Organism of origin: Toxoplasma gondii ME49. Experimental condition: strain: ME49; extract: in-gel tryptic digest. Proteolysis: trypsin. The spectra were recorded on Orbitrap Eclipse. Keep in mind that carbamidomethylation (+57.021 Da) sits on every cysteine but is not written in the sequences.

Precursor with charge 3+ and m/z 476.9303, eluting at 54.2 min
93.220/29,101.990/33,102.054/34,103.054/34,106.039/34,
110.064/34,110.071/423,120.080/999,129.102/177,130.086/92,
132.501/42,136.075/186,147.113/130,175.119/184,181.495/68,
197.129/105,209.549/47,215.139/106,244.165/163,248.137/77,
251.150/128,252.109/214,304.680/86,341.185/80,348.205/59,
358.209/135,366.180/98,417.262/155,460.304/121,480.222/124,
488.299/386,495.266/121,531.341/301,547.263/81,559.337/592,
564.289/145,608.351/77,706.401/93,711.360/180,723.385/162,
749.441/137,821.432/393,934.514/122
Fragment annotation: 147.113 [y1+ +K], 244.165 [y2+ +P], 358.209 [y3+ +N], 495.266 [y4+ +H], 248.137 [y4++], 608.351 [y5+ +L], 304.680 [y5++], 723.385 [y6+ +D], 417.262 [b3+ +RLF], 488.299 [b4+ +A], 559.337 [b5+ +A], 706.401 [b6+ +F], 821.432 [b7+ +D], 934.514 [b8+ +L], 129.102 [y1-H2O+], 130.086 [y1-NH3+], 341.185 [y3-NH3+], 460.304 [a4+], 531.341 [a5+], 251.150 [internal LH], 252.109 [internal HN], 366.180 [internal DLH], 480.222 [internal DLHN], 110.071 [imm(H)], 120.080 [imm(F)]
Candidate peptides:
#1 RLFAAFDLHNPK: 0.99
Elemental formula: C67H101N19O16
Share of listed intensity explained: 78%
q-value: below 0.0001
Protein match: Nucleolar protein 9 (TGME49_266400, S8EZ45)
Observed mass: 1427.769 Da
Order taken from the database: R1-F3